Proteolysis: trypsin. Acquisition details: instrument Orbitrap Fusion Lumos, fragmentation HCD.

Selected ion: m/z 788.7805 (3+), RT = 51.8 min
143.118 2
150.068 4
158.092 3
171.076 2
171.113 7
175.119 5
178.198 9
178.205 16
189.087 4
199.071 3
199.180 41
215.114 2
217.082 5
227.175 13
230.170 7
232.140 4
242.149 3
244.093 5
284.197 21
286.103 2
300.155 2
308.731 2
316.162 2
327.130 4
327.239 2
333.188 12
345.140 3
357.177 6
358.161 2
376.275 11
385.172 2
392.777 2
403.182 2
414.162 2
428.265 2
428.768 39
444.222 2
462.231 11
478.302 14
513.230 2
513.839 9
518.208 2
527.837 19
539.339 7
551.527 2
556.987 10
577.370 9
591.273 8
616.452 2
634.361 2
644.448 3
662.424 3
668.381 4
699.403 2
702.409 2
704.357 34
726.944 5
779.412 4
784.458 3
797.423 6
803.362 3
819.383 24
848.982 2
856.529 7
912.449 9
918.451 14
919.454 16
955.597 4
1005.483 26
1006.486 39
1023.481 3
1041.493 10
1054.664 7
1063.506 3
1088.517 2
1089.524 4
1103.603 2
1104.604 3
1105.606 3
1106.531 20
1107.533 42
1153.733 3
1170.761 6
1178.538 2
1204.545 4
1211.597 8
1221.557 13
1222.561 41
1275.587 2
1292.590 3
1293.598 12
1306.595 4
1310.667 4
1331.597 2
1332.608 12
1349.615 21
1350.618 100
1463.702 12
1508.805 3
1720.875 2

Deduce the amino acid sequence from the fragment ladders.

Precursor: m/z 788.7805; charge: 3+; neutral mass: 2363.320 Da.

From the C-terminus, the y series, with water plus one proton (19.018) as its origin:
y1 376.275: +357.257 = K(+229.16)
y2 539.339: +163.064 = Y
y3 668.381: +129.042 = E
y4 797.423: +129.042 = E
y5 912.449: +115.026 = D
y6 1041.493: +129.044 = E
y(n) 1211.597: +170.104 = a mass that would fit A + V, or G + L/I
y(n) 1310.667: +99.070 = V
y(n) 1508.805: +198.138 = tentatively V + V
y(n) 1720.875: +212.070 = a mass that would fit D + P
MH+ minus the last y ion: 643.45 = a mass that would fit G + K(+229.16), after taking off the terminal +229.16

b ladder from the N-terminus, baseline proton = 1.007:
b2 644.448: +643.441 = a mass that would fit G + K(+229.16), after taking off the terminal +229.16
b4 856.529: +212.081 = a mass that would fit D + P
b5 955.597: +99.068 = V
b6 1054.664: +99.067 = V
b7 1153.733: +99.069 = V

Result: <gap 643.441><gap 212.081>VVV<gap 170.104>EDEEYK(+229.16), incomplete where a mass is shown.

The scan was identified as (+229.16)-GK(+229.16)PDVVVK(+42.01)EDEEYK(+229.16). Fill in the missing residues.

643.441: (+229.16)-GK(+229.16), 643.442 by calculation
212.081: PD, 212.080 by calculation
170.104: K(+42.01), 170.106 by calculation
The peptide's calculated mass is 2363.319 Da.

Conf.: strong, 90%
Assignments:
143.118: immonium K(ac)
230.170: tag ion
376.275: y1+
428.768: b4++
478.302: b5++
527.837: b6++
539.339: y2+
577.370: b7++
616.452: a2+
644.448: b2+
662.424: b8++
668.381: y3+
726.944: b9++
779.412: y4-H2O+
784.458: b10++
797.423: y4+
848.982: b11++
856.529: b4+
912.449: y5+
955.597: b5+
1023.481: y6-H2O+
1041.493: y6+
1054.664: b6+
1153.733: b7+
1211.597: y7+
1310.667: y8+
1508.805: y10+
1720.875: y12+